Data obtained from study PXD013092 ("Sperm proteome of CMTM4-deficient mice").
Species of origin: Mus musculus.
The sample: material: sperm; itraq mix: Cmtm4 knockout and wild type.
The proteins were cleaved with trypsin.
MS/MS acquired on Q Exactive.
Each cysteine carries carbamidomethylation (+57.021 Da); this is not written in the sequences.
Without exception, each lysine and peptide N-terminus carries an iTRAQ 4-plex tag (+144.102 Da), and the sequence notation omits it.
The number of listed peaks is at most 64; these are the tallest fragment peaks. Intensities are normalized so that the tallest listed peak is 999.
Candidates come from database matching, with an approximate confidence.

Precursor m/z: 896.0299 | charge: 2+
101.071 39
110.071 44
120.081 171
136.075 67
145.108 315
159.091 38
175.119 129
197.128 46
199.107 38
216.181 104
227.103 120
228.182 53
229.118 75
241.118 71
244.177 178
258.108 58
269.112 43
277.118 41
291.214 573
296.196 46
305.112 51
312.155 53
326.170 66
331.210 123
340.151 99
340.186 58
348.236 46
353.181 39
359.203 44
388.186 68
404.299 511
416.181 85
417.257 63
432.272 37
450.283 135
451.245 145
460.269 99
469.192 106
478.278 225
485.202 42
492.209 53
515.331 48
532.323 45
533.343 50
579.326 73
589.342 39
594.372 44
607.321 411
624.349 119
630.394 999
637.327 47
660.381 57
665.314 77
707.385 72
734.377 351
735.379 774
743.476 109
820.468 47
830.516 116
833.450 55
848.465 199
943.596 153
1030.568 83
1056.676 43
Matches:
* VSFEQILSLPELK | secure, 99%
Mods: only the fixed ones
Formula: C78[13C]6H139N17[15N]2O23
Calculated mass: 1790.0433 Da
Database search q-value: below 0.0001
Interpreted peaks: [(101.071, "Q immonium"), (120.081, "F immonium"), (145.108, "tag ion"), (199.107, "internal-PE-CO"), (216.181, "a1"), (227.103, "internal-PE"), (244.177, "b1"), (258.108, "internal-EQ"), (277.118, "internal-FE"), (291.214, "y1"), (331.210, "b2"), (340.186, "internal-LPE"), (404.299, "y2"), (450.283, "a3"), (460.269, "b3-H2O"), (478.278, "b3"), (492.209, "internal-SFEQ"), (515.331, "y3-H2O"), (533.343, "y3"), (579.326, "a4"), (607.321, "b4"), (630.394, "y4"), (707.385, "a5"), (735.379, "b5"), (743.476, "y5"), (820.468, "a6"), (830.516, "y6"), (848.465, "b6"), (943.596, "y7"), (1030.568, "b8-H2O"), (1056.676, "y8")]